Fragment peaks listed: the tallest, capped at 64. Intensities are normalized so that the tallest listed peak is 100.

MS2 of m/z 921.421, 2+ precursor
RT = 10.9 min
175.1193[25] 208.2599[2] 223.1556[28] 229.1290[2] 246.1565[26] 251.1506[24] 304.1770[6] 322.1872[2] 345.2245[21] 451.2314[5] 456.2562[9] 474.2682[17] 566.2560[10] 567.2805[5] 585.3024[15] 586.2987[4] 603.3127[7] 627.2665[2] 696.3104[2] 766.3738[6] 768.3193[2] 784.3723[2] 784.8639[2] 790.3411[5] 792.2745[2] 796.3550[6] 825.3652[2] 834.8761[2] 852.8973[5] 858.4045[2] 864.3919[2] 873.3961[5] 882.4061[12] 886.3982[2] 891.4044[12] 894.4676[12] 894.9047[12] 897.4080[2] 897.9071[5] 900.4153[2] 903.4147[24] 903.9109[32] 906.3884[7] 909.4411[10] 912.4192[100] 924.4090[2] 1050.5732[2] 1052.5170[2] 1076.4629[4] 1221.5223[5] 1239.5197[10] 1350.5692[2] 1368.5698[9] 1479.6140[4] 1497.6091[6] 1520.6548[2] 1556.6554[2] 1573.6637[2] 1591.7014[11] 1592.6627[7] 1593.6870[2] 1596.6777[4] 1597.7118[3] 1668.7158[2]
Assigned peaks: y_1 (175.1193), y_2 (246.1565), y_3 (345.2245), y_4 (474.2682), y_5 (603.3127), y_6 (766.3738), y_7 (894.4676), y_8 (1050.5732), y_11++ (696.3104), y_12 (1520.6548), y_13 (1591.7014), y_13++ (796.3550), y_14++ (852.8973), b_2 (251.1506), b_3 (322.1872), b_4 (451.2314), b_5 (566.2560), b_7 (792.2745), b_9 (1076.4629), b_10 (1239.5197), b_11 (1368.5698), b_12 (1497.6091), b_13 (1596.6777), y_2-NH3 (229.1290), y_4-H2O (456.2562), y_5-H2O (585.3024), y_13-H2O (1573.6637), b_3-H2O (304.1770), b_10-H2O (1221.5223), b_11-H2O (1350.5692), b_12-H2O (1479.6140), b_13-NH3++ (790.3411), b_14-H2O++ (825.3652), a_2 (223.1556), parent-H2O++ (912.4192)
Candidate: HIAEDSDRKYEEVAR and an aluminium ion in place of three protons (+23.958 Da), position not fixed by the fragments
Posterior probability: 0.90
From protein: Tropomyosin beta chain (TPM2, P07951) | Position in protein: 153-167

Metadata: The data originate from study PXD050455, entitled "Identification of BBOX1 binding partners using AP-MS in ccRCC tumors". Sampled organism(s): Homo sapiens. Conditions of this sample: material: cell-derived xenograft tumor; extract: HA-agarose immunoprecipitate, tryptic digest. Digestion enzyme: trypsin. The instrument in this experiment was Q Exactive HF; ions were fragmented by HCD.